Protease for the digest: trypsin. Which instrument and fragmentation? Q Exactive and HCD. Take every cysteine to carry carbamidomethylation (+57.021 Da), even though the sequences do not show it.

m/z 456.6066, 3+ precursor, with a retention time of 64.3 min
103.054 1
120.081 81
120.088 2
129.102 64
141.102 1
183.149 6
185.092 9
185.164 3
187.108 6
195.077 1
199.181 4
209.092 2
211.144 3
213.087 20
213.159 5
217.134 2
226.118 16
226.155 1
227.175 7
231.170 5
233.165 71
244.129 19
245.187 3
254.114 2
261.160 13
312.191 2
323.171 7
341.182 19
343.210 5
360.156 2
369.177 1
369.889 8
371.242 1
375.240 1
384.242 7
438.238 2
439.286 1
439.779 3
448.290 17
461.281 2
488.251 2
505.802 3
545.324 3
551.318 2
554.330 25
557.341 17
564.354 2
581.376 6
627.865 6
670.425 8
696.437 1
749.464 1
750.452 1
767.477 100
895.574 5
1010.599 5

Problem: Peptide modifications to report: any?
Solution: Modifications to report: none.

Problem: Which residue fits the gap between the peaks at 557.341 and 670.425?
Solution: The difference is 113.084, which corresponds to leucine or isoleucine (L/I), residue mass 113.084.

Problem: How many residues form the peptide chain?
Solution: 12 amino acid residues.

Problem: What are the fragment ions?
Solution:
y2	187.108
y3	343.210
y5	557.341
y6	670.425
y7	767.477
y7²⁺	384.242
y8	895.574
y8²⁺	448.290
y9	1010.599
y9²⁺	505.802
y10²⁺	554.330
y10³⁺	369.889
y11²⁺	627.865
b2	261.160
y7-H2O	749.464
y7-NH3	750.452
y7-H2O²⁺	375.240
y8-H2O²⁺	439.286
y8-NH3²⁺	439.779
y10-H2O²⁺	545.324
b6-NH3²⁺	341.182
a2	233.165
int PI-CO	183.149
int PD-CO	185.092
int PI	211.144
int PD	213.087
int KP	226.155
int DK	244.129
int PIT	312.191
int FPD	360.156
int TIR	371.242
int PDKP	438.238
int FPDK	488.251
int PDKPI	551.318
int PITIR	581.376
Imm-F	120.081

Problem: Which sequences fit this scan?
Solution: IFPDKPITIRPA, probability 0.99